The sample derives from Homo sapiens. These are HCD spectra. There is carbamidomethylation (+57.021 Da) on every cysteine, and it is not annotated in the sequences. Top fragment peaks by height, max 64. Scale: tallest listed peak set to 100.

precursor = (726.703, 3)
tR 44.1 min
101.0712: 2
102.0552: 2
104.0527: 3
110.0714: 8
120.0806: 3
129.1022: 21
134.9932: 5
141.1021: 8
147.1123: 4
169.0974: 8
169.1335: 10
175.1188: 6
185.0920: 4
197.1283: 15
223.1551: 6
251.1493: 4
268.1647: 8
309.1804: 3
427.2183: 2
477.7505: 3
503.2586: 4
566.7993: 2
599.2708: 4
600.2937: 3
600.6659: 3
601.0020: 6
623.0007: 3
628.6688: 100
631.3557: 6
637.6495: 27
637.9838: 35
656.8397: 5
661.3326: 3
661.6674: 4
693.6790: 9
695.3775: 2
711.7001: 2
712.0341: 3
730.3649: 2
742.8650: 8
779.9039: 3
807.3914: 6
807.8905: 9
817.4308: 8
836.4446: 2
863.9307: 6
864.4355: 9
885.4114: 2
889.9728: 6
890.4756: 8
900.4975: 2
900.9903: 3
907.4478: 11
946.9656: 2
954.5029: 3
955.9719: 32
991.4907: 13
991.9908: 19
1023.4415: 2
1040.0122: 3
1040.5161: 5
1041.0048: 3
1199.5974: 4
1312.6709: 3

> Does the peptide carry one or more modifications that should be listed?
No modification to report.

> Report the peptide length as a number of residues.
Number of residues: 20.

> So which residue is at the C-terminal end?
R (arginine).

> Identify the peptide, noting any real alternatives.
VPAPSLEGDLGSTHWKEQAR
ID confidence: confident

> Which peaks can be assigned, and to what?
y(1) +R 175.1188
y(4) +EQA 503.2586
y(5) +K 631.3557
y(6) +W 817.4308
y(7) +H 954.5029
y(7)^2 477.7505
y(10) +GST 1199.5974
y(10)^2 600.2937
y(11) +L 1312.6709
y(11)^2 656.8397
y(13)^2 +GD 742.8650
y(14)^2 +E 807.3914
y(15)^2 +L 863.9307
y(16)^2 +S 907.4478
y(17)^2 +P 955.9719
y(17)^3 637.6495
y(18)^2 +A 991.4907
y(18)^3 661.3326
y(19)^2 +P 1040.0122
y(19)^3 693.6790
b(2) +VP 197.1283
b(3) +A 268.1647
y(17)-H2O^2 946.9656
a(2) 169.1335
internal-PSLE 427.2183
internal-PSLEGD 599.2708
imm. Q 101.0712
imm. E 102.0552
imm. H 110.0714
y(17)^3 13C 637.9838
y(18)^3 13C 661.6674
y(14)^2 13C 807.8905
y(15)^2 13C 864.4355
y(18)^2 13C 991.9908
y(19)^2 13C 1040.5161